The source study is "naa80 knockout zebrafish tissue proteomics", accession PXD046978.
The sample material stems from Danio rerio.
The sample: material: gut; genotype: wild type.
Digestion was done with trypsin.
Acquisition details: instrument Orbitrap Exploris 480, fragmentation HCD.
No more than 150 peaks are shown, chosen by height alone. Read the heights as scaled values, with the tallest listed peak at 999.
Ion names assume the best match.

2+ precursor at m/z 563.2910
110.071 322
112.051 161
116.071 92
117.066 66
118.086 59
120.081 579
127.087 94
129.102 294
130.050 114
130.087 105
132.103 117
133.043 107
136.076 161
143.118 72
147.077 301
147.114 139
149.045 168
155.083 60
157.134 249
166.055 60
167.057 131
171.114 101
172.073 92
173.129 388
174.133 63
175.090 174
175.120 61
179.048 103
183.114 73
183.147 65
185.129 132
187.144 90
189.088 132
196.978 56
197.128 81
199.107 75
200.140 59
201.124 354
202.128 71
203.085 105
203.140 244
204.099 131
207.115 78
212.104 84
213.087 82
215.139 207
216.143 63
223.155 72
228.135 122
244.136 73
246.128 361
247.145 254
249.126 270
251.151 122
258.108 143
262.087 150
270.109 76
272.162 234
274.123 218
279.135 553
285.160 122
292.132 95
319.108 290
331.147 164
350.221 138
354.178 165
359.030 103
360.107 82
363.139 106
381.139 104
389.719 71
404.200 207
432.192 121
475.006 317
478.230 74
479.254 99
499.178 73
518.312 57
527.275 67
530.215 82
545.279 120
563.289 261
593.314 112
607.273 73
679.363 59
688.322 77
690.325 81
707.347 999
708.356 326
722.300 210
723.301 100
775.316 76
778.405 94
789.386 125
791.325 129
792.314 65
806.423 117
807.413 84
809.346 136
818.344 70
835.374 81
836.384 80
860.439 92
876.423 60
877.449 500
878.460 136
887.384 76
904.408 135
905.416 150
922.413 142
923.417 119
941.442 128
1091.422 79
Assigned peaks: 118.086: y1+, 249.126: y2+, 251.151: b2+, 350.221: b3+, 479.254: b4+, 593.314: b5+, 707.347: b6+, 354.178: b6++, 806.423: b7+, 877.449: b8+, 690.325: b6-NH3+, 789.386: b7-NH3+, 860.439: b8-NH3+, 223.155: a2+, 563.289: parent++, 110.071: immonium H, 708.356: b6+ isotope
Best match: HLVENNVAMV
Match probability: 0.99
Runners-up: none in contention
Elemental formula: C48H80N14O15S
Theoretical neutral mass: 1124.5648 Da
Explained intensity: 23%
Backbone bonds with an ion: 8 of 9
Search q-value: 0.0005
Organism: Danio rerio
Measured neutral mass: 1124.567 Da
Specificity: one end was not made by the enzyme
Residues whose order the peaks leave open: H1-L2